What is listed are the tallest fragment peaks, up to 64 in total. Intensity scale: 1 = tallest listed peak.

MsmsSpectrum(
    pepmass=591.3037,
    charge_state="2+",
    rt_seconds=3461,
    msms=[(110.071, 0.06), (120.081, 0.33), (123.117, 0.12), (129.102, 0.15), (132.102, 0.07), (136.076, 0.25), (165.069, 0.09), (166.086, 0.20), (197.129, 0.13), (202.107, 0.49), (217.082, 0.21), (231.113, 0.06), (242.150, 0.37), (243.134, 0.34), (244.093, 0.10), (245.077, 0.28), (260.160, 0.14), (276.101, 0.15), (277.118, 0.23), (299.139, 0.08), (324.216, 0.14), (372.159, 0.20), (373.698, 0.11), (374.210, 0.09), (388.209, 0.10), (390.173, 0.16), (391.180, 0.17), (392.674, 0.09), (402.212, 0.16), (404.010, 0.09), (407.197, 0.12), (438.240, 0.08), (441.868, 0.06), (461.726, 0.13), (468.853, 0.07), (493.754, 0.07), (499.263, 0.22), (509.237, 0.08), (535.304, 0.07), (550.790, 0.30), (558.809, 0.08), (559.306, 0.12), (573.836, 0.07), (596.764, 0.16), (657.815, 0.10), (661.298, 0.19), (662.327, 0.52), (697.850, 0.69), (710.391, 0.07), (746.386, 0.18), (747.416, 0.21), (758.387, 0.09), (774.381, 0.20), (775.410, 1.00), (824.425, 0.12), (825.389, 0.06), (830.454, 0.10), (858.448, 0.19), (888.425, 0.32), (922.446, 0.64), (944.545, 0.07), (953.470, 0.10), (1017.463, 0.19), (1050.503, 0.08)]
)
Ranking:
1. QRVDYIM(ox)QL [very strong]
PTMs: oxidation on M7
Share of listed intensity explained: 40%
Bond coverage: 5 of 8
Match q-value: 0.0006
Observed mass: 1180.593 Da
Residues the ladder does not order: Q1-D4
Explained peaks: 132.10 y1+, 136.08 imm. Y, 242.15 y2-H2O+, 243.13 y2-NH3+, 260.16 y2+, 388.21 b6++, 390.17 y3-NH3+, 407.20 y3+, 461.73 b7++, 499.26 b4+, 559.31 p-CH4SO++, 662.33 b5+, 747.42 a6+, 758.39 b6-NH3+, 775.41 b6+, 858.45 b7-CH4SO+, 922.45 b7+, 1050.50 b8+

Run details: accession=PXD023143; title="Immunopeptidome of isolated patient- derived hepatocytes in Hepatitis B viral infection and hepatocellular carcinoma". Source organism: Homo sapiens. The spectra come from peptides that were not subjected to protease digestion. Fragmentation: HCD; instrument: Orbitrap Fusion Lumos.